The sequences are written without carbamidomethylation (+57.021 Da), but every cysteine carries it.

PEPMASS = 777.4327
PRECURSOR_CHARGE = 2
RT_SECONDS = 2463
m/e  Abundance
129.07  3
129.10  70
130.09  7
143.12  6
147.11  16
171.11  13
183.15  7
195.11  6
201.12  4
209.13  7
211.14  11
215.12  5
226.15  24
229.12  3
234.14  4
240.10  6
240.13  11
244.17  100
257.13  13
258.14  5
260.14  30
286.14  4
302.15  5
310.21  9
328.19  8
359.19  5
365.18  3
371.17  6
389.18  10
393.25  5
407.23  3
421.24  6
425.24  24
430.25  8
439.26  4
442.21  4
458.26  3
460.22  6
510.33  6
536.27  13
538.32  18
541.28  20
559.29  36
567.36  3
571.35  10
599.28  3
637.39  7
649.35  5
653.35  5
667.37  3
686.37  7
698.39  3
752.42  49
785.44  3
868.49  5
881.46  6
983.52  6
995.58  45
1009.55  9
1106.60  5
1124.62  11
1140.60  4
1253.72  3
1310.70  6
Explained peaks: 147.11 is y1 +K, 244.17 is y2 +P, 359.19 is y3 +D, 458.26 is y4 +V, 571.35 is y5 +I, 686.37 is y6 +D, 785.44 is y7 +V, 995.58 is y9 +PL, 1124.62 is y10 +E, 171.11 is b2 +VA, 302.15 is b3 +M, 430.25 is b4 +K, 559.29 is b5 +E, 868.49 is b8 +PLV, 983.52 is b9 +D, 1310.70 is b12 +IVD, 129.10 is y1-H2O, 130.09 is y1-NH3, 226.15 is y2-H2O, 1106.60 is y10-H2O, 541.28 is b5-H2O, 143.12 is a2, 183.15 is int PL-CO, 201.12 is int DI-CO, 211.14 is int PL, 229.12 is int DI, 240.13 is int KE-H2O, 258.14 is int KE, 260.14 is int MK, 310.21 is int PLV, 328.19 is int LVD, 371.17 is int MKE-H2O, 389.18 is int MKE, 425.24 is int PLVD, 439.26 is int EPLV, 460.22 is int AMKE, 538.32 is int PLVDI, 637.39 is int PLVDIV
Peptide: VAMKEPLVDIVDPK
Assignment confidence: 99%
Close rivals: none
Modifications: none; Theoretical neutral mass: 1552.8535 Da; Bond coverage: 11 of 13; Residues whose order the peaks leave open: V1-A2, P6-L7

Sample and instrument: The sample was prepared from Homo sapiens. Fragmentation was carried out by HCD.